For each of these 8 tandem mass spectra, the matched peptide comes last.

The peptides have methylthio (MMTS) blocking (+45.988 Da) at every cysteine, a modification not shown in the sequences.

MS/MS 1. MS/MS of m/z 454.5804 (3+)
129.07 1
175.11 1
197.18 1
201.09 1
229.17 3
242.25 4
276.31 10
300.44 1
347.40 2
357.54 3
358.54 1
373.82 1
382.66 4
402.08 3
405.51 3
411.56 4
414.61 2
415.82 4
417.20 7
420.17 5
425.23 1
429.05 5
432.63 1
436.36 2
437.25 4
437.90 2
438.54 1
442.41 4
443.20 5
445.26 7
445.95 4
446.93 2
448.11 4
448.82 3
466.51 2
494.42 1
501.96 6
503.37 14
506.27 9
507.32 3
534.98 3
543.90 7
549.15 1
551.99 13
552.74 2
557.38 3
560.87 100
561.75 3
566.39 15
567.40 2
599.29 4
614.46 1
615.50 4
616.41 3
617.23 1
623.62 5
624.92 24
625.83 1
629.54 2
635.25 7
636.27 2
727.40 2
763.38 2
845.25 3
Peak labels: 276.31 (y2), 506.27 (y4), 635.25 (y5), 503.37 (y8^2+), 560.87 (y9^2+), 624.92 (y10^2+), 242.25 (b2), 599.29 (b5), 727.40 (b6), 543.90 (b9^2+), 551.99 (y9-18^2+), 507.32 (y4 isotope), 636.27 (y5 isotope)
Likeliest peptide: LKDLEKETETR
Estimated probability: 0.99
Formula: C57H100N16O22 | Theoretical neutral mass: 1360.7198 Da | Error: -0.3 ppm | Explained intensity: 56% | Taxon: Bemisia tabaci

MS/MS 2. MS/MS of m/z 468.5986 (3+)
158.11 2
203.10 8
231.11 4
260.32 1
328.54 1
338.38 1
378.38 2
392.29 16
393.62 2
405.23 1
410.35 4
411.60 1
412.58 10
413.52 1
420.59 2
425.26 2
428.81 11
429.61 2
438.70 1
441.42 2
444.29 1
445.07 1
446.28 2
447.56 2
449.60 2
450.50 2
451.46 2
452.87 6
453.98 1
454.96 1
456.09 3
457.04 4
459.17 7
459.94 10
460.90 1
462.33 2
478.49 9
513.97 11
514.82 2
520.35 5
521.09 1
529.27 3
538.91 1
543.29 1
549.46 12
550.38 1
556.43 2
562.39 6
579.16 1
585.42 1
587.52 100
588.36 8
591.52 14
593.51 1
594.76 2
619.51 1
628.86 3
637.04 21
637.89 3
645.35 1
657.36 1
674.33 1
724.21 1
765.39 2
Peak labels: 529.27 (y4), 478.49 (y8^2+), 513.97 (y9^2+), 587.52 (y10^2+), 392.29 (y10^3+), 637.04 (y11^2+), 231.11 (b2), 158.11 (y1-17), 203.10 (a2)
Likeliest peptide: MVFAGIKKPQER
Estimated probability: 0.99
Formula: C63H106N18O16S | Theoretical neutral mass: 1402.7755 Da | Error: -1.1 ppm | Explained intensity: 51% | Taxon: Bemisia tabaci

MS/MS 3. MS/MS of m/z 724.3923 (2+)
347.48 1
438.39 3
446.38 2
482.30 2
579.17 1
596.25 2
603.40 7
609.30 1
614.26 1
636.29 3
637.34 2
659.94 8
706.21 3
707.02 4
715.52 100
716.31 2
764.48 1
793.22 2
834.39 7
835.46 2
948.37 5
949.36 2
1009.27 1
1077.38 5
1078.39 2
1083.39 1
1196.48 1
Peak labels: 609.30 (y5), 834.39 (y7), 948.37 (y8), 1077.38 (y9), 603.40 (y10^2+), 659.94 (y11^2+), 596.25 (b5-18), 715.52 (precursor-18^2+), 835.46 (y7 isotope), 949.36 (y8 isotope), 1078.39 (y9 isotope)
Likeliest peptide: ELKENPQYVLSK
Estimated probability: 0.99
Formula: C65H106N16O21 | Theoretical neutral mass: 1446.7718 Da | Error: -1.2 ppm | Explained intensity: 83%

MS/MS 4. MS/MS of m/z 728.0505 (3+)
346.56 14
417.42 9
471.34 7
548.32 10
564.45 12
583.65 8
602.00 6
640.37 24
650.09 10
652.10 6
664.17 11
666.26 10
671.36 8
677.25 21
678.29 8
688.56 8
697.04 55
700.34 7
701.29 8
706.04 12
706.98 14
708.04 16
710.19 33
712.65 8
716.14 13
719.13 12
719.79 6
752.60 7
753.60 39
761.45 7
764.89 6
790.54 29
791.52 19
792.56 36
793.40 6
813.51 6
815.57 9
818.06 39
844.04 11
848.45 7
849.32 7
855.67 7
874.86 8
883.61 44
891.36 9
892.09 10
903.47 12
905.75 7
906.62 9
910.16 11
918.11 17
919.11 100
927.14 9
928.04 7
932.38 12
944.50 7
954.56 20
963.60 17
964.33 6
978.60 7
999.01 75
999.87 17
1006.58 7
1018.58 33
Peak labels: 417.42 (y4), 548.32 (y5), 677.25 (y6), 790.54 (y7), 903.47 (y8), 710.19 (y13^2+), 640.37 (b12^2+), 697.04 (b13^2+), 753.60 (b14^2+), 818.06 (b15^2+), 883.61 (b16^2+), 919.11 (b17^2+), 954.56 (b18^2+), 1018.58 (b19^2+), 848.45 (b8-17), 910.16 (b17-18^2+), 678.29 (y6 isotope), 791.52 (y7 isotope)
Likeliest peptide: RPANMPPTATELILEMAAQK
Estimated probability: 0.99
Formula: C94H160N26O29S2 | Theoretical neutral mass: 2181.1286 Da | Error: +0.5 ppm | Explained intensity: 50% | Taxon: Bemisia tabaci

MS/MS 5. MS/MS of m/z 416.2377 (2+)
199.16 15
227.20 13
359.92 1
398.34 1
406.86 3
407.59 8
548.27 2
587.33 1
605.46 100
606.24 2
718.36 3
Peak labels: 605.46 (y6), 718.36 (y7), 227.20 (b2), 587.33 (y6-18), 199.16 (a2)
Likeliest peptide: IIGSNTAR
Estimated probability: 0.90
Formula: C34H62N12O12 | Theoretical neutral mass: 830.4610 Da | Error: -0.2 ppm | Explained intensity: 88% | Taxon: Bemisia tabaci

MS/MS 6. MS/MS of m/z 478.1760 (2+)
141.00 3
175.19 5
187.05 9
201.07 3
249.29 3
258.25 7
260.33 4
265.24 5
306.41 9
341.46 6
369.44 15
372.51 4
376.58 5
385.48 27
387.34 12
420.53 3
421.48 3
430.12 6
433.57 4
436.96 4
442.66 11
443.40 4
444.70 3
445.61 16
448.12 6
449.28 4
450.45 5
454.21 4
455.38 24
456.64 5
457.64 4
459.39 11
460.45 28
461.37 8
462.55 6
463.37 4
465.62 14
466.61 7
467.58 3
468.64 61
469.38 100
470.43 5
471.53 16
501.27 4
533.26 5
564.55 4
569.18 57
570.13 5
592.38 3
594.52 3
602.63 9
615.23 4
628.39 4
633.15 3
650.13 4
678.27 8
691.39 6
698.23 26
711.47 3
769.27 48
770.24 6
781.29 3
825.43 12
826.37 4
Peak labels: 175.19 (y1), 306.41 (y2), 455.38 (y3), 569.18 (y4), 698.23 (y5), 769.27 (y6), 385.48 (y6^2+), 442.66 (y7^2+), 187.05 (b2), 258.25 (b3), 387.34 (b4), 501.27 (b5), 650.13 (b6), 781.29 (b7), 633.15 (b6-17), 469.38 (precursor-18^2+), 570.13 (y4 isotope), 770.24 (y6 isotope)
Likeliest peptide: ADAENCMR
Estimated probability: 0.99
Formula: C34H58N12O14S3 | Theoretical neutral mass: 954.3358 Da | Error: +1.8 ppm | Explained intensity: 51% | Taxon: Bemisia tabaci

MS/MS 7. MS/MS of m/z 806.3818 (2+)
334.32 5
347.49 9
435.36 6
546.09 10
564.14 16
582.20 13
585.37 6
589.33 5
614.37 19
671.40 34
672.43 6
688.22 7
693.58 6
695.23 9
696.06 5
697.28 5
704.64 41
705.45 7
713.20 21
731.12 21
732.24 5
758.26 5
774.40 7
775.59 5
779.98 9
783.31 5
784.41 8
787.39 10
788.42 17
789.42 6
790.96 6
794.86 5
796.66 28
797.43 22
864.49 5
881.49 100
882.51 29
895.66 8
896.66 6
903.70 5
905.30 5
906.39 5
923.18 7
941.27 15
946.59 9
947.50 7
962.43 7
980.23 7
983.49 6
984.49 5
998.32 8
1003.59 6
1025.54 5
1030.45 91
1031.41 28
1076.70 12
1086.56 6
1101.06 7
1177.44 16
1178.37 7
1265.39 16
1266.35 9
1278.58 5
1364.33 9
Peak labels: 614.37 (y6), 671.40 (y7), 784.41 (y8), 881.49 (y9), 1030.45 (y10), 1177.44 (y11), 589.33 (y11^2+), 1278.58 (y12), 697.28 (y13^2+), 582.20 (b5), 731.12 (b6), 941.27 (b8), 998.32 (b9), 1265.39 (b12), 1364.33 (b13), 864.49 (y9-17), 564.14 (b5-18), 713.20 (b6-18), 923.18 (b8-18), 980.23 (b9-18), 672.43 (y7 isotope), 732.24 (b6 isotope), 882.51 (y9 isotope), 1031.41 (y10 isotope), 1178.37 (y11 isotope), 1266.35 (b12 isotope)
Likeliest peptide: SMDTFCPLGPGIVTK
Estimated probability: 0.99
Formula: C70H114N16O21S3 | Theoretical neutral mass: 1610.7507 Da | Error: -1.0 ppm | Explained intensity: 60% | Taxon: Bemisia tabaci

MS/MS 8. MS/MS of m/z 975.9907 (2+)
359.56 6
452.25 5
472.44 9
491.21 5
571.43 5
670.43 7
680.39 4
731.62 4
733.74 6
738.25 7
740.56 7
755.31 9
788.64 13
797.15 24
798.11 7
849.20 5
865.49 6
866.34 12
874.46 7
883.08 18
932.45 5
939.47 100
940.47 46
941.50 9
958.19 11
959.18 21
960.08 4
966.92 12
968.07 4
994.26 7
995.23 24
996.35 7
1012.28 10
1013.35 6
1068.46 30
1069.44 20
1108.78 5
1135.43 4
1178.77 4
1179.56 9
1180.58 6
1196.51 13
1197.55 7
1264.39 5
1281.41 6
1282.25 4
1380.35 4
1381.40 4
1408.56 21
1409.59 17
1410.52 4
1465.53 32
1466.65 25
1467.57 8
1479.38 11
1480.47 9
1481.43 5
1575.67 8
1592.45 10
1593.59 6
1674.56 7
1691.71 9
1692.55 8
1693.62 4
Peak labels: 472.44 (y4), 571.43 (y5), 670.43 (y6), 939.47 (y9), 1068.46 (y10), 1196.51 (y11), 1408.56 (y13), 1465.53 (y14), 797.15 (y15^2+), 755.31 (b8), 1012.28 (b10), 1281.41 (b13), 1380.35 (b14), 1479.38 (b15), 1592.45 (b16), 1691.71 (b17), 1179.56 (y11-17), 738.25 (b8-17), 866.34 (b9-17), 994.26 (b10-18), 995.23 (b10-17), 1264.39 (b13-17), 1674.56 (b17-17), 883.08 (b9 or y17^2+), 1575.67 (y15-18 or b16-17), 966.92 (precursor-18^2+), 940.47 (y9 isotope), 996.35 (b10-17 isotope), 1013.35 (b10 isotope), 1069.44 (y10 isotope), 1180.58 (y11-17 isotope), 1197.55 (y11 isotope), 1282.25 (b13 isotope), 1381.40 (b14 isotope), 1409.59 (y13 isotope), 1466.65 (y14 isotope), 1480.47 (b15 isotope), 1692.55 (b17 isotope)
Likeliest peptide: GEGNQGPDQEPGDVVIVLK
Estimated probability: 0.99
Formula: C83H135N23O31 | Theoretical neutral mass: 1949.9694 Da | Error: -1.3 ppm | Explained intensity: 77% | Taxon: Bemisia tabaci

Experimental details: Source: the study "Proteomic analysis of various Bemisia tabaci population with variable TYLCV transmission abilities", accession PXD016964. Species: Bemisia tabaci. Sample conditions: material: whole adult insects; medium: cotton seedlings. Proteins were proteolysed with trypsin. The instrument used was LTQ Orbitrap Velos. Fragment masses are of low resolution, good to about 0.5 m/z.